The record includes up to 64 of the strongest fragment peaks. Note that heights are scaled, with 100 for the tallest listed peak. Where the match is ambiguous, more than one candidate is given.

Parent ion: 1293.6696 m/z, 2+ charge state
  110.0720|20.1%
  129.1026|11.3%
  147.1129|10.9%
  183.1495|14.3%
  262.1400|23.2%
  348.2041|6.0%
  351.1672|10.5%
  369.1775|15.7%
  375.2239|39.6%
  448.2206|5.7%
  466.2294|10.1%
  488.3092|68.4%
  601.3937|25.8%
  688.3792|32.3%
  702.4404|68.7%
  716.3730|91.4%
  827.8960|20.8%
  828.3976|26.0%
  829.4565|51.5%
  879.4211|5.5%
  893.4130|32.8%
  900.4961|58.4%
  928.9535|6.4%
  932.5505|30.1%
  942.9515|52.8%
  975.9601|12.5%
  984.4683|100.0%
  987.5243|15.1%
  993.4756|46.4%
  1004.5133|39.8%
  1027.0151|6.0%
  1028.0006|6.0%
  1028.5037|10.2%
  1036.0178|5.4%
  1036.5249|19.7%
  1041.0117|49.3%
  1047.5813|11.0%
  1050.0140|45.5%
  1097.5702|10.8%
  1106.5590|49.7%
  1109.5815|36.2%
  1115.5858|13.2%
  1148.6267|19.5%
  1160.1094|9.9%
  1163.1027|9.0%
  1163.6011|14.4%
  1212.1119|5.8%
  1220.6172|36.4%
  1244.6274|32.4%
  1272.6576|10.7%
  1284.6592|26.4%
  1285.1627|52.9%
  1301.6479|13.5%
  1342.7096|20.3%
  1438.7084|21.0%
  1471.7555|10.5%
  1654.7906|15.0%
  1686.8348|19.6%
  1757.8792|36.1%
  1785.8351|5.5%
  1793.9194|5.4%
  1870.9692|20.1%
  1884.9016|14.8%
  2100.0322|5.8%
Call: [Gln->pyro-Glu]-QGVTPLHLASQEGHTDMVTLLLDK
P(correct): 99%
Could also be: -
Modified residues: cyclisation to pyroglutamate on the N-terminus; Monoisotopic mass: 2585.3159 Da; Mass error: +3.4 ppm; Intensity explained: 93%; Bonds covered: 21 of 23; Source protein: Ankyrin-2 (ANK2, Q01484); Protein's organism: Homo sapiens; Neutral mass: 2585.325 Da
Fragment matches: 110.0720 = H immonium; 129.1026 = y1-H2O; 147.1129 = y1; 262.1400 = y2; 348.2041 = int PLH; 351.1672 = b4-H2O; 369.1775 = b4; 375.2239 = y3; 448.2206 = b5-H2O; 466.2294 = b5; 488.3092 = y4; 601.3937 = y5; 688.3792 = a7; 702.4404 = y6; 716.3730 = b7; 827.8960 = b16++; 828.3976 = b16++ iso1; 829.4565 = b8; 893.4130 = b17++; 900.4961 = b9; 932.5505 = y8; 942.9515 = b18++; 984.4683 = b19-H2O++; 987.5243 = b10; 993.4756 = b19++; 1004.5133 = y18++; 1041.0117 = b20-H2O++; 1047.5813 = y9; 1050.0140 = b20++; 1097.5702 = b11-H2O; 1106.5590 = b21++; 1109.5815 = y20++; 1115.5858 = b11; 1148.6267 = y10; 1160.1094 = y21++; 1163.1027 = b22++; 1163.6011 = b22++ iso1; 1212.1119 = b23-NH3++; 1220.6172 = b23++; 1244.6274 = b12; 1284.6592 = precursor-H2O++; 1285.1627 = precursor-NH3++; 1301.6479 = b13; 1342.7096 = y12; 1438.7084 = b14; 1471.7555 = y13; 1654.7906 = b16; 1686.8348 = y15; 1757.8792 = y16; 1785.8351 = b17; 1870.9692 = y17; 1884.9016 = b18

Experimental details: In terms of species, the sample is from Homo sapiens. Experimental condition: material: kidney tissue; method: LC-MS/MS, Q Exactive HF. Proteins were proteolysed with trypsin. The fragments were produced by HCD.